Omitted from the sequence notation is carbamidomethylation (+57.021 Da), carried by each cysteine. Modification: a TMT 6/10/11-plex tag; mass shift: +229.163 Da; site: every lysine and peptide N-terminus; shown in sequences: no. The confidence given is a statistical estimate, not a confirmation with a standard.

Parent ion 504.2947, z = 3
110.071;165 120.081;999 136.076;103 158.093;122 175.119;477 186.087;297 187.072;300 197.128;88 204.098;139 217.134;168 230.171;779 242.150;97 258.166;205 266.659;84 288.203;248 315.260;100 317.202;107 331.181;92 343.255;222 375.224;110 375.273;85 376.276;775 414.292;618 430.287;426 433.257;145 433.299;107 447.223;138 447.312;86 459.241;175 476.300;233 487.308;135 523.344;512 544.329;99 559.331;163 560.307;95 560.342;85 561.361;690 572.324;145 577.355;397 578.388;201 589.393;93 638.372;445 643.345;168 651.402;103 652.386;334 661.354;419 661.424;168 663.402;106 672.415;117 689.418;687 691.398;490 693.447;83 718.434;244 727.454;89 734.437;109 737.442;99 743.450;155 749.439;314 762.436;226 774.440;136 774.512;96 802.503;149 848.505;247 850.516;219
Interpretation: CGITLVDFK
Confidence in the match: 99%
Close rivals: none
Modified residues: only the fixed ones
Elemental formula: C63[13C]8H117N13[15N]2O18S
Calculated mass: 1509.8631 Da
Error: -0.5 ppm
Observed mass: 1509.862 Da
Marked peaks: {"376.276": "y1", "523.344": "y2", "638.372": "y3", "737.442": "y4", "447.223": "b2", "560.307": "b3", "661.354": "b4", "774.440": "b5", "643.345": "b4-H2O", "120.081": "immonium F", "230.171": "intact tag"}

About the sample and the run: Taxon: Synechococcus elongatus PCC 7942 = FACHB-805. Experimental condition: strain: PCC 7942; time: dusk; extract: insoluble pellet fraction. The digest was prepared with trypsin. Instrument: Orbitrap Fusion Lumos, HCD.